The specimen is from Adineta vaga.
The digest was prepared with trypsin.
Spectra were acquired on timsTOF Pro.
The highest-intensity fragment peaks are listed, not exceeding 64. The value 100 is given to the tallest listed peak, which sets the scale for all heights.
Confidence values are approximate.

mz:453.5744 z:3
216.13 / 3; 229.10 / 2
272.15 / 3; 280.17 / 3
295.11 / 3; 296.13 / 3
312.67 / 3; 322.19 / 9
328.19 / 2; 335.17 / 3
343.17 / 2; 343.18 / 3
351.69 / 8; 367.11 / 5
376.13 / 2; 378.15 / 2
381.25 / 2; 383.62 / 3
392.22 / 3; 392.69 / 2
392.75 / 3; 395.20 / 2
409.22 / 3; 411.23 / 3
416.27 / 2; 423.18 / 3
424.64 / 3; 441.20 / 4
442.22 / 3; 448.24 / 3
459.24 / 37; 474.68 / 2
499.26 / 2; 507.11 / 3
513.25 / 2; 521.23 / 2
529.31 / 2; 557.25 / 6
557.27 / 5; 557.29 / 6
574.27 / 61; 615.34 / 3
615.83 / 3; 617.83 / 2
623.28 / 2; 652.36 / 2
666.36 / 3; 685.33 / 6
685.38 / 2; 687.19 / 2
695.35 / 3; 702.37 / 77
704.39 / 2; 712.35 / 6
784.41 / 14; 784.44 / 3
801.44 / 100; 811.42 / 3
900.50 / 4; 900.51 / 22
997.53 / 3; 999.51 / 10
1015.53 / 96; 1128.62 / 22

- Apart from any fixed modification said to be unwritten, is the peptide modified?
  No modifications to list.

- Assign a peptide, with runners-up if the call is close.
  ETIDVVKDHFR
Assignment confidence: 99%
Not ruled out: nothing close

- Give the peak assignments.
  322.19: y2 | 328.19: internal IDV | 343.17: y5-NH3 2+ | 351.69: y5 2+ | 392.22: y6-H2O 2+ | 441.20: b4-H2O | 442.22: y3-NH3 | 459.24: y3 | 499.26: y8-H2O 2+ | 557.25: y4-NH3 | 574.27: y4 | 615.34: y10 2+ | 685.33: y5-NH3 | 702.37: y5 | 784.41: y6-NH3 | 801.44: y6 | 900.50: y7 | 997.53: y8-H2O | 1015.53: y8 | 1128.62: y9

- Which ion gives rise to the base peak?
  m/z 801.44, ion y6, the last 6 residues (VKDHFR), charge 1+.